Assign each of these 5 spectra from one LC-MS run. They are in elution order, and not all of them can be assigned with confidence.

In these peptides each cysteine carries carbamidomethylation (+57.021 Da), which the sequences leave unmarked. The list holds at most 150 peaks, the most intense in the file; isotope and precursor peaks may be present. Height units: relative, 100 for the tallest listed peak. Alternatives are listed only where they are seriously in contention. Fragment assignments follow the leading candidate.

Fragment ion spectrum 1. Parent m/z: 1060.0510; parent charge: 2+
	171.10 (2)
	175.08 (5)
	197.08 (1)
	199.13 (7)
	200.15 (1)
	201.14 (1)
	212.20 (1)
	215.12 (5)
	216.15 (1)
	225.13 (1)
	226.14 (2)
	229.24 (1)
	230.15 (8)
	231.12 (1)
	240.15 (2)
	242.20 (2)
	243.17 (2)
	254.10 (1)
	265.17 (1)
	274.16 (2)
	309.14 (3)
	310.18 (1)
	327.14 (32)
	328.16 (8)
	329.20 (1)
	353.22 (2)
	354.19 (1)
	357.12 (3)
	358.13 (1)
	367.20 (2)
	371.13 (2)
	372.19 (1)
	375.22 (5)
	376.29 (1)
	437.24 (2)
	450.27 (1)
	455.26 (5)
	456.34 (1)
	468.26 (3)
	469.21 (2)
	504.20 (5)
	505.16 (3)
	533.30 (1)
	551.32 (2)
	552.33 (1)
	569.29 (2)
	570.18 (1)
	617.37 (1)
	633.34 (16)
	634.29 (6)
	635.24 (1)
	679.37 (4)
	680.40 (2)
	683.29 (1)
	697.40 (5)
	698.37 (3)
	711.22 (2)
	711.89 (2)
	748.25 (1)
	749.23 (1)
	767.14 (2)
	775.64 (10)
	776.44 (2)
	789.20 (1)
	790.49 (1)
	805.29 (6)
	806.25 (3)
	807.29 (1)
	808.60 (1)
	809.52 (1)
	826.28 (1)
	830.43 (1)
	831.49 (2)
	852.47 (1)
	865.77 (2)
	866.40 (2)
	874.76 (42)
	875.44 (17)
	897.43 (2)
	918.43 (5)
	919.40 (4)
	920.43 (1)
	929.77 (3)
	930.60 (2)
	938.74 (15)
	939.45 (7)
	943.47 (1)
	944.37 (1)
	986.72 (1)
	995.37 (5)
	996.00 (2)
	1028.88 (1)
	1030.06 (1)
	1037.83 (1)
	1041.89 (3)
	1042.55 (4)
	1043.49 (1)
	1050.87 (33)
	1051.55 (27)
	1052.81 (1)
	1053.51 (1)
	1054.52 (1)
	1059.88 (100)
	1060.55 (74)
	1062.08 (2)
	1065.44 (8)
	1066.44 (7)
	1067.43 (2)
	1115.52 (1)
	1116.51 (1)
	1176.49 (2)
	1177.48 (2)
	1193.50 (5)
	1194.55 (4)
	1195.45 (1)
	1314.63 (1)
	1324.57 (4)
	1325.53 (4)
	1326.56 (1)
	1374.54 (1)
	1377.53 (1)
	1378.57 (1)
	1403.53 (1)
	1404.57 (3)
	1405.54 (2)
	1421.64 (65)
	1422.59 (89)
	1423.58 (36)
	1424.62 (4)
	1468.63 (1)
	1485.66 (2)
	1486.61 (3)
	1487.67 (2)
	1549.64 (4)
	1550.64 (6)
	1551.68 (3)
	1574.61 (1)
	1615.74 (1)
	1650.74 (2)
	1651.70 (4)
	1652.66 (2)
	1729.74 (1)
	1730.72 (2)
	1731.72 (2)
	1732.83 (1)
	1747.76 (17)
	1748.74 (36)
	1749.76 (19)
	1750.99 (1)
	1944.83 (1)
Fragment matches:
y1+ +R	175.08
y3+ +TV	375.22
y4+ +E	504.20
y5+ +E	633.34
y7+ +GD	805.29
y8+ +L	918.43
y9+ +F	1065.44
y11+ +MQ(+0.98)	1325.53
y12+ +P	1422.59
y12++	711.89
y13+ +K	1550.64
y13++	775.64
y14+ +T	1651.70
y15+ +P	1748.74
y15++	874.76
y16++ +K	938.74
y17++ +L	995.37
b3+ +ELK	371.13
b4+ +P	468.26
b5+ +T	569.29
b6+ +K	697.40
b13+	1486.61
y3-H2O+	357.12
y10-H2O+	1176.49
y12-H2O+	1404.57
y15-NH3+	1731.72
b5-H2O+	551.32
b6-H2O+	679.37
a2+	215.12
precursor-H2O++	1050.87
y3+ 13C	376.29
b5+ 13C	570.18
y5+ 13C	634.29
b6+ 13C	698.37
y7+ 13C	806.25
y8+ 13C	919.40
y11+ 13C	1326.56
y12+ 13C	1423.58
b13+ 13C	1487.67
y13+ 13C	1551.68
y14+ 13C	1652.66
y15-NH3+ 13C	1732.83
y15+ 13C	1749.76
Peptide: ELKPTKPMQ(+0.98)FLGDEETVR (about even); alternatively ELKPTKPMQFLGDEETVR at M+1 (less likely)
Either deamidation, or the instrument picked a heavier isotope.
Observed mass: 2118.087 Da

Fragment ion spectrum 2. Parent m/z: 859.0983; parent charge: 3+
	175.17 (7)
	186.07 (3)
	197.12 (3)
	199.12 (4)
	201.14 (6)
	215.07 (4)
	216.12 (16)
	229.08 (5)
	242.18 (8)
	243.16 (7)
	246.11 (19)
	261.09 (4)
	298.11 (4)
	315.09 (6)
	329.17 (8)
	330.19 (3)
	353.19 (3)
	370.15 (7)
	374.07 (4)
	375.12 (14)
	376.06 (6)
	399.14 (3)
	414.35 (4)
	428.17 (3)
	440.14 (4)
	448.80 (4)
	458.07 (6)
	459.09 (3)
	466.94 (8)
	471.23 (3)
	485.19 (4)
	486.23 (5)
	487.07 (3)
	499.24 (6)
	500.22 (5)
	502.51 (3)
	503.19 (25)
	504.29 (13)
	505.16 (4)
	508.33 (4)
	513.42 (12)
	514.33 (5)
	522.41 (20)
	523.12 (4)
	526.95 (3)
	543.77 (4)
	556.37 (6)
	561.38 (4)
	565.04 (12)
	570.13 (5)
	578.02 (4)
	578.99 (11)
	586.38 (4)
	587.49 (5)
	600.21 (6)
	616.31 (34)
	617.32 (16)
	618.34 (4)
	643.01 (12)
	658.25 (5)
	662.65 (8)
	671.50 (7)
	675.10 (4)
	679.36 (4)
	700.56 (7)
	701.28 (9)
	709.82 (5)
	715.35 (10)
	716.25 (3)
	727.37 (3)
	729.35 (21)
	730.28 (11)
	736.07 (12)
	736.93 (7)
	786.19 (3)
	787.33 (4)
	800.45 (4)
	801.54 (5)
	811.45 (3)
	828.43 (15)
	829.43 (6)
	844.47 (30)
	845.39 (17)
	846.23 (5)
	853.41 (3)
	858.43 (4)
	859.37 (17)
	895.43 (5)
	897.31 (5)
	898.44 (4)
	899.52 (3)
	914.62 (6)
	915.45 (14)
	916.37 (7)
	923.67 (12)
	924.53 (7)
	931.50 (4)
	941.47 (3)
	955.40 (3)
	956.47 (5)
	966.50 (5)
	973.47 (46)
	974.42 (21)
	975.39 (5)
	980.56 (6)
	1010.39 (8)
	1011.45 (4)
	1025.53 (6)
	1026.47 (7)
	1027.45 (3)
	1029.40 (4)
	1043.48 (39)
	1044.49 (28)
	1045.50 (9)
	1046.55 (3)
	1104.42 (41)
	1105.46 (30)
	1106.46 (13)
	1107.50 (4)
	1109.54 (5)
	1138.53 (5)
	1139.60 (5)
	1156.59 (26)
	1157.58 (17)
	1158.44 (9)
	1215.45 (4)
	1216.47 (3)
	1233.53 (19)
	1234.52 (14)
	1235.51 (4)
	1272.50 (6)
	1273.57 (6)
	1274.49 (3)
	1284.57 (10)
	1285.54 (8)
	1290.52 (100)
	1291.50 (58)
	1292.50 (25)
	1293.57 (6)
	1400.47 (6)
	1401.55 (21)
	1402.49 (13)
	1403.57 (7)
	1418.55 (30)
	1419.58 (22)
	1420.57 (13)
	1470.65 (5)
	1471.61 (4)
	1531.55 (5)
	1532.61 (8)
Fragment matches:
y2+ +AR	246.11
y3+ +E	375.12
y4+ +Q	503.19
y5+ +I	616.31
y6+ +I	729.35
y7+ +D	844.47
y8+ +E	973.47
y9+ +M	1104.42
y10+ +E	1233.53
y11+ +G	1290.52
y12+ +Q	1418.55
y12++	709.82
b3+ +KKL	370.15
b4+ +E	499.24
b5+ +T	600.21
b6+ +D	715.35
b7+ +I	828.43
b8+ +S	915.45
b9+ +Q	1043.48
b9++	522.41
b10+ +I	1156.59
b10++	578.99
b11+ +Q	1284.57
b11++	643.01
b13+ +GE	1470.65
b13++	736.07
b16++ +MED	923.67
y8-H2O+	955.40
y12-NH3+	1401.55
b3-NH3+	353.19
b9-H2O+	1025.53
b9-NH3+	1026.47
y12-NH3++ or y12-H2O++	701.28
y5+ 13C	617.32
b6+ 13C	716.25
y6+ 13C	730.28
b7+ 13C	829.43
y7+ 13C	845.39
b8+ 13C	916.37
y8+ 13C	974.42
b9+ 13C	1044.49
y9+ 13C	1105.46
b10+ 13C	1157.58
y10+ 13C	1234.52
b11+ 13C	1285.54
y11+ 13C	1291.50
y12-NH3+ 13C	1402.49
y12+ 13C	1419.58
b13+ 13C	1471.61
Peptide: KKLETDISQIQGEMEDIIQEAR at M+1 (more likely than not); alternatively KKLETDISQIQGEMEDIIQ(+0.98)EAR (less likely)
Observed mass: 2574.273 Da (M+1 peak)

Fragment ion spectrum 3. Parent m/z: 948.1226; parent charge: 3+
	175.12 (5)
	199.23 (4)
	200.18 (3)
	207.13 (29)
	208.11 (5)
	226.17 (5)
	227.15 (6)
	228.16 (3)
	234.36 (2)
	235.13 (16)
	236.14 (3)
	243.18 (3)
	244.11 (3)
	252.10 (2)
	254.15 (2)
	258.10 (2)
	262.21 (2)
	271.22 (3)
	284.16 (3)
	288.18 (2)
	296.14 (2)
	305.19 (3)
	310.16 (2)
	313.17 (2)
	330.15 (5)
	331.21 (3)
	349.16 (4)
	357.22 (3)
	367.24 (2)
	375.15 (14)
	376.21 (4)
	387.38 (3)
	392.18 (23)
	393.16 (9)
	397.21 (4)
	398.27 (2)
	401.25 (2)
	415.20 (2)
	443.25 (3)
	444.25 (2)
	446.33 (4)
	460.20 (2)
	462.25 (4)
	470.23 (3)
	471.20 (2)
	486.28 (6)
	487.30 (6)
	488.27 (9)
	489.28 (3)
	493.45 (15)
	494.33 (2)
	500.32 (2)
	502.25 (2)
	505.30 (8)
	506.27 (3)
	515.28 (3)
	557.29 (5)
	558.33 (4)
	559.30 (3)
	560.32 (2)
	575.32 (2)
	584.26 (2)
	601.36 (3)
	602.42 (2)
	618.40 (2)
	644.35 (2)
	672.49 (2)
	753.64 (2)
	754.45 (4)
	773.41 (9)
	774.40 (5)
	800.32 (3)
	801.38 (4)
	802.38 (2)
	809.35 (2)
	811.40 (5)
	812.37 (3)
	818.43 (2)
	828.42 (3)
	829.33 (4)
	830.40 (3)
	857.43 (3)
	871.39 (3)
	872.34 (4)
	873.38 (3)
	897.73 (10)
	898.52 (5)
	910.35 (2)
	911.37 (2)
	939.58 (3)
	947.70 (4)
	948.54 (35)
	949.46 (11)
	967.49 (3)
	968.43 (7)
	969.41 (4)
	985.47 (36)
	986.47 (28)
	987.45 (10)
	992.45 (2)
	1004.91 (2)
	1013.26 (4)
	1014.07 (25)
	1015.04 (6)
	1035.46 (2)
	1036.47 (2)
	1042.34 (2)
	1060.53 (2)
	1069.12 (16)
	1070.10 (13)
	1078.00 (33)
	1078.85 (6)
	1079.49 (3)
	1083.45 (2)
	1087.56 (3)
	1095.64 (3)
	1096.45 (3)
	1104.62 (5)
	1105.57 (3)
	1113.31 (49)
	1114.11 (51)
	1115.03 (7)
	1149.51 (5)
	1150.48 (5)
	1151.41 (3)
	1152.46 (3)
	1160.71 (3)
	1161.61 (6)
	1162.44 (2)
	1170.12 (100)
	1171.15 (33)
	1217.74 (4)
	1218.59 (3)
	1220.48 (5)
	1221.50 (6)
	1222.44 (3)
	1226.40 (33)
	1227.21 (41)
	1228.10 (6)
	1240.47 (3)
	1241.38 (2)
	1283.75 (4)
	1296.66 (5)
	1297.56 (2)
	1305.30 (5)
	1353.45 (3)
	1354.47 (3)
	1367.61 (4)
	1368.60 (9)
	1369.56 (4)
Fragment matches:
y1+ +R	175.12
y4+ +ALR	515.28
y5+ +E	644.35
y6+ +E	773.41
y8+ +PD	985.47
y8++	493.45
y15++	897.73
y19++	1113.31
y21++ +IL	1226.40
b2+ +SF	235.13
b3+ +R(+0.98)	392.18
b4+ +I	505.30
b5+ +L	618.40
y8-H2O+	967.49
b3-NH3+	375.15
b4-NH3+	488.27
b5-NH3+	601.36
a2+	207.13
b3-NH3+ 13C	376.21
b3+ 13C	393.16
b4-NH3+ 13C	489.28
b4+ 13C	506.27
y6+ 13C	774.40
y8+ 13C	986.47
Peptide: SFR(+0.98)ILAQMTGTEFMQDPDEEALRR (almost certain)
Molecular formula: C121H192N34O41S2
Calculated monoisotopic mass: 2841.3426 Da
Mass error: +1.2 ppm
Bond coverage: 10 of 23
Observed mass: 2841.346 Da

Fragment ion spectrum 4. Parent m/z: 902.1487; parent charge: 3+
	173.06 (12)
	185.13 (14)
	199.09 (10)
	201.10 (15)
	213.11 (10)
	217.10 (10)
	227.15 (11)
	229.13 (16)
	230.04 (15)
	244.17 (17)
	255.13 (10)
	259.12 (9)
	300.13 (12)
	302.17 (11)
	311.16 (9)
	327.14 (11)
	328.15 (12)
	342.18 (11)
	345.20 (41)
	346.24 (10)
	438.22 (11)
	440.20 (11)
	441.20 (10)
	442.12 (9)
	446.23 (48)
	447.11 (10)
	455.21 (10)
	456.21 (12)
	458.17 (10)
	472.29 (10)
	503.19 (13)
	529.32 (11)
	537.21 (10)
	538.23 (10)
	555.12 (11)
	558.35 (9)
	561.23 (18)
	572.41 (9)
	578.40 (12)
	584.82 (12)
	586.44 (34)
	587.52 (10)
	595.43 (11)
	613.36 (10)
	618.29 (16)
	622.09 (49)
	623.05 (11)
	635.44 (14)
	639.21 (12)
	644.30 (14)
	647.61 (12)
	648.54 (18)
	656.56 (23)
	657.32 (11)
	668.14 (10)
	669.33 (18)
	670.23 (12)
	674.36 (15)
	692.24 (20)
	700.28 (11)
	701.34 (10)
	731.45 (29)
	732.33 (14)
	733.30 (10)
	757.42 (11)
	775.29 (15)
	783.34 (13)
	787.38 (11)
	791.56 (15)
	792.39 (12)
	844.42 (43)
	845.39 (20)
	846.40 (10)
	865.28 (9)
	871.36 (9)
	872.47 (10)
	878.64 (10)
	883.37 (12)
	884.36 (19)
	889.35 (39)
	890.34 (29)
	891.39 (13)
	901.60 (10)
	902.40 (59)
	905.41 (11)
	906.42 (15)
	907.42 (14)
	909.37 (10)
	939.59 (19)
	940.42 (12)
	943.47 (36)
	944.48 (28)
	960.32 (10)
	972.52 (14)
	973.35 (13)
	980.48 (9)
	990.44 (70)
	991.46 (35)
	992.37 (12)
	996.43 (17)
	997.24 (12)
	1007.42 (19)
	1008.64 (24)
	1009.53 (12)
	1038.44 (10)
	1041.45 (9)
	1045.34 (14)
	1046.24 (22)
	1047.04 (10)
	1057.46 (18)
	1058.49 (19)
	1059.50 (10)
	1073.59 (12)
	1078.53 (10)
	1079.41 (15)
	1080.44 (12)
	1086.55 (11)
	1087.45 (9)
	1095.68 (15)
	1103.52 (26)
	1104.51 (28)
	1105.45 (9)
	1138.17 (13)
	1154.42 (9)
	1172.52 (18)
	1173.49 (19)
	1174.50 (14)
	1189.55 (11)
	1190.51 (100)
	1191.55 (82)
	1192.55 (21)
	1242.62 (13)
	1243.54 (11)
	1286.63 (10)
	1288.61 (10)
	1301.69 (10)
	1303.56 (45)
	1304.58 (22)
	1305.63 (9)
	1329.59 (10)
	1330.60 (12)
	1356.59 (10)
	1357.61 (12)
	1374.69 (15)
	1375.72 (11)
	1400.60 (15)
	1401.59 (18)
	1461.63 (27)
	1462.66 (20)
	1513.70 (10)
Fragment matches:
y3+ +PTK	345.20
y4+ +T	446.23
y5+ +D	561.23
y6+ +L	674.36
y7+ +T	775.29
y9+ +TN(+0.98)	991.46
y10+ +L	1104.51
y11+ +S	1191.55
y25++	1288.61
b5+	503.19
b6+ +D	618.29
b7+ +I	731.45
b8+ +L	844.42
b9+ +V	943.47
b10+ +N	1057.46
b11++ +N	586.44
b12+ +A	1242.62
b12++	622.09
b13+ +S	1329.59
b14+ +A	1400.60
b15+ +I	1513.70
y3-H2O+	327.14
y3-NH3+	328.15
y10-H2O+	1086.55
y11-H2O+	1173.49
y12-H2O+	1286.63
b2-NH3+	259.12
b15++ or y7-H2O+	757.42
y4+ 13C	447.11
b7+ 13C	732.33
b8+ 13C	845.39
y9+ 13C	992.37
y10+ 13C	1105.45
y11+ 13C	1192.55
b12+ 13C	1243.54
Peptide: KFGGIDILVNNASAISLTN(+0.98)TLDTPTK (about even); alternatively KFGGIDILVNN(+0.98)ASAISLTNTLDTPTK (less likely); alternatively KFGGIDILVNNASAISLTNTLDTPTK at M+1 (less likely); alternatively KFGGIDILVN(+0.98)NASAISLTNTLDTPTK (less likely)
Observed mass: 2703.424 Da

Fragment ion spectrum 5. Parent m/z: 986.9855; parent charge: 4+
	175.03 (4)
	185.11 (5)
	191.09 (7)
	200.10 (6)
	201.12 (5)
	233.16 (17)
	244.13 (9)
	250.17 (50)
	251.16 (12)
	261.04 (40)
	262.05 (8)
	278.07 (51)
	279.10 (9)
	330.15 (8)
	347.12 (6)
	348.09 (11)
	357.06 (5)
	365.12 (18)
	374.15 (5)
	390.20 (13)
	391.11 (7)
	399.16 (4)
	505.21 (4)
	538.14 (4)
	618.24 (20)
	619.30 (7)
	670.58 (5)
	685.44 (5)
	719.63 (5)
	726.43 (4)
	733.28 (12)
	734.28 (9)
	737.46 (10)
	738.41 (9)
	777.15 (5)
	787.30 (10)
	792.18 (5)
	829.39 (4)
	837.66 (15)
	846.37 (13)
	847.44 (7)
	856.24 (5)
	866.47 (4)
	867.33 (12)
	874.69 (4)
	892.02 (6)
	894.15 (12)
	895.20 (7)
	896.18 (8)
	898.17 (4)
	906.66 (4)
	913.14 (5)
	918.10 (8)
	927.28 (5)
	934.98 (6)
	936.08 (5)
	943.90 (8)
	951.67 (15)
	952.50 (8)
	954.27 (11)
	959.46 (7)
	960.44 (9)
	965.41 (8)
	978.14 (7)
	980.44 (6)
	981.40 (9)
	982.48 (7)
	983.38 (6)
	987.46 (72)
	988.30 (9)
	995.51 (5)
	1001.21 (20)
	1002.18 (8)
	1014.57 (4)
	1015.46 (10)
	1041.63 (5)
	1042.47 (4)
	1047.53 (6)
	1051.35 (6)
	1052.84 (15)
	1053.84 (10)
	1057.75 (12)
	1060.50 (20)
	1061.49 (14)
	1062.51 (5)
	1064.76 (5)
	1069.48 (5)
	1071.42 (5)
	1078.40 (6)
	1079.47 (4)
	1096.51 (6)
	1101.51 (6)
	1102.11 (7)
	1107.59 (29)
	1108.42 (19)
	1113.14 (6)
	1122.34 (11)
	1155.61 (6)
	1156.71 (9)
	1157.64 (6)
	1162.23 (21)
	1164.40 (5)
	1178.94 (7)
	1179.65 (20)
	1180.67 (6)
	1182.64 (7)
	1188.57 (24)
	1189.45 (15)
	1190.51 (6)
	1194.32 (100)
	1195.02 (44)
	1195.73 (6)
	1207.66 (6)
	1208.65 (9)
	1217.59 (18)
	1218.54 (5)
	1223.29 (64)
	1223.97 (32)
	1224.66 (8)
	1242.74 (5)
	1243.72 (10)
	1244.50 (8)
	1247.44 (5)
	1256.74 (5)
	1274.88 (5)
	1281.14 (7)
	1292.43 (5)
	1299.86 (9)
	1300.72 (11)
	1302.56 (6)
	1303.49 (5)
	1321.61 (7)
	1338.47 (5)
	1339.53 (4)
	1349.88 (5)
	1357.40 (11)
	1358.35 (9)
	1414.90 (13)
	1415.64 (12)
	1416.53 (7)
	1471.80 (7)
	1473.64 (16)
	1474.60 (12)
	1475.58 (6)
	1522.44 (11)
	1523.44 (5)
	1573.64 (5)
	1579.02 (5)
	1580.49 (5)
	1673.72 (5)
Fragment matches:
y1+ +R	175.03
y3+ +NT	390.20
y4+ +D	505.21
y5+ +I	618.24
y6+ +D	733.28
y7+ +L	846.37
y8+ +L	959.46
y9+ +T	1060.50
y10+ +K	1188.57
y11+ +N	1302.56
y13+ +GN	1473.64
y13++	737.46
y15+ +TV	1673.72
y15++	837.66
y16++ +L	894.15
y17++ +D	951.67
y18++ +V	1001.21
y19++ +I	1057.75
y20++ +Q(+0.98)	1122.34
y21++ +D	1179.65
y22++ +K	1243.72
y23+++ +L	867.33
y25++ +DD	1415.64
y25+++	943.90
y26++ +I	1471.80
y27++ +T	1522.44
y27+++	1015.46
y29+++ +YN	1107.59
y31+++ +PY	1194.32
y32+++ +S	1223.29
b2+ +NY	278.07
b3+ +S	365.12
b32+++	1223.97
b2-NH3+	261.04
b3-NH3+	348.09
a2+	250.17
y5+ 13C	619.30
y7+ 13C	847.44
y9+ 13C	1061.49
y10+ 13C	1189.45
y11+ 13C	1303.49
y13+ 13C	1474.60
Peptide: NYSPYYNTIDDLKDQ(+0.98)IVDLTVGNNKTLLDIDNTR (more likely than not); alternatively NYSPYYN(+0.98)TIDDLKDQIVDLTVGNNKTLLDIDNTR (less likely)
Positional isomers that this scan does not fully resolve.
Observed mass: 3943.913 Da

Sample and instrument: The specimen is from Homo sapiens. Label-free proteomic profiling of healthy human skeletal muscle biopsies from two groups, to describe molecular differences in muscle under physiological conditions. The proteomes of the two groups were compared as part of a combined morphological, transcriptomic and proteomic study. Cryosections lysed in SDS buffer with sonication, reduced (TCEP), alkylated (IAA), S-Trap trypsin digestion; nano-LC C18 120 min gradient, DIA acquisition on Orbitrap with iRT standards; MaxQuant library-based LFQ. Recorded for this sample: material: skeletal muscle biopsy; clinical group: healthy (no neuromuscular disorder); extract: whole tissue protein lysate, tryptic digest. Cleavage enzyme: trypsin. Setup: Orbitrap Fusion Lumos, HCD. MS2 resolution: low (0.5 m/z tolerance).